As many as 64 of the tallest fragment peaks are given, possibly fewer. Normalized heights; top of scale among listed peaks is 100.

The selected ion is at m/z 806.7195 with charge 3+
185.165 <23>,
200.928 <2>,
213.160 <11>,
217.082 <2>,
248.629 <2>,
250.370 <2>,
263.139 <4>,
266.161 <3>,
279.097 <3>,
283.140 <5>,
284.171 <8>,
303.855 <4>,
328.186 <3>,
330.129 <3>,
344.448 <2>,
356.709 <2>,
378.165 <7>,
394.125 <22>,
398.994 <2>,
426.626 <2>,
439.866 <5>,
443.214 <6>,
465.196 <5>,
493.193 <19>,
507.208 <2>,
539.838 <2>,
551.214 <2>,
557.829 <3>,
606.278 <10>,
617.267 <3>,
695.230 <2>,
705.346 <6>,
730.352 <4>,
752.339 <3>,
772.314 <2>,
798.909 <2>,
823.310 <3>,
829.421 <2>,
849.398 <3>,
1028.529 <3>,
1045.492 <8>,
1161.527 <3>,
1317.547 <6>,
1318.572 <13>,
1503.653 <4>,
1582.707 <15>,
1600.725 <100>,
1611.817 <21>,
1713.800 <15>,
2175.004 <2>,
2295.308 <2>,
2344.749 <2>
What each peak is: y14 1600.725; a2 185.165; internal DDY 394.125; internal VDDY 493.193; y14-H2O 1582.707; y15 1713.800; b2 213.160; b5 606.278; y2 284.171; y8 1045.492; internal DYV 378.165; b4 443.214; b6 705.346; internal PGQ 283.140; y5 730.352; internal YV 263.139; y4 617.267; y13++ 752.339; internal VDD 330.129; y2-H2O 266.161; b3 328.186; internal DY 279.097; y6 829.421; internal TD 217.082
ID: LVDDYVIPGQGTDSEVLW[+31.9898]DHK [probable, 90%]
Formula: C107H160N26O38 | Error: -0.8 ppm | Explained intensity: 73% | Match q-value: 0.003 | Taxon: Nitrososphaera viennensis | Measured neutral mass: 2417.137 Da

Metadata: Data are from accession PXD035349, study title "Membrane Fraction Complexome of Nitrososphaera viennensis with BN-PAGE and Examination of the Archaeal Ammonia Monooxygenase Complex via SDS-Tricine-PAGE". Species sampled: Nitrososphaera viennensis EN76. Digestion of the proteins employed trypsin. Instrument used: Q Exactive HF. Peaks come from MaxQuant's processed lists, in which most multiply charged fragments are given as 1+.